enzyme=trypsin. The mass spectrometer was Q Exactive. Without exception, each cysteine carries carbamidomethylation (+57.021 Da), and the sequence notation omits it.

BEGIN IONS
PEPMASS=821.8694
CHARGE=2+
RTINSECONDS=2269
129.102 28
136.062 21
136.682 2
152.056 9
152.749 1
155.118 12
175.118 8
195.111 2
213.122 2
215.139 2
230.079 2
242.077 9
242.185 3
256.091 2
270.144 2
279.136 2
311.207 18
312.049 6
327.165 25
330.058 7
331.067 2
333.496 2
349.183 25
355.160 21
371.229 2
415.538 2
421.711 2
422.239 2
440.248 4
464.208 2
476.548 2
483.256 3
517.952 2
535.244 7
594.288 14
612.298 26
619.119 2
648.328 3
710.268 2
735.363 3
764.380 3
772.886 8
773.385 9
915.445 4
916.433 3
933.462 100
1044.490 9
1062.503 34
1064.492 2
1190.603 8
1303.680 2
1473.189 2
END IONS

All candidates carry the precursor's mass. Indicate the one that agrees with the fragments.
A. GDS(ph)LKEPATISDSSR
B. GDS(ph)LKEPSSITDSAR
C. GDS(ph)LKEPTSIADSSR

Pick C, GDS(ph)LKEPTSIADSSR. Ion matches (b and y): 8 for A, 6 for B and 11 for C.

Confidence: confident, 99%
Peak labels:
175.118 y1
242.077 b3-H3PO4
242.185 int. LK
349.183 y3
355.160 b4-H3PO4
371.229 int. LKE
464.208 y4
483.256 b5-H3PO4
535.244 y5
612.298 b6-H3PO4
648.328 y6
710.268 b6
735.363 y7
772.886 parent-H3PO4++
773.385 parent-H3PO4++ 13C
915.445 y9-H2O
916.433 y9-NH3
933.462 y9
1044.490 y10-H2O
1062.503 y10
1190.603 y11
1303.680 y12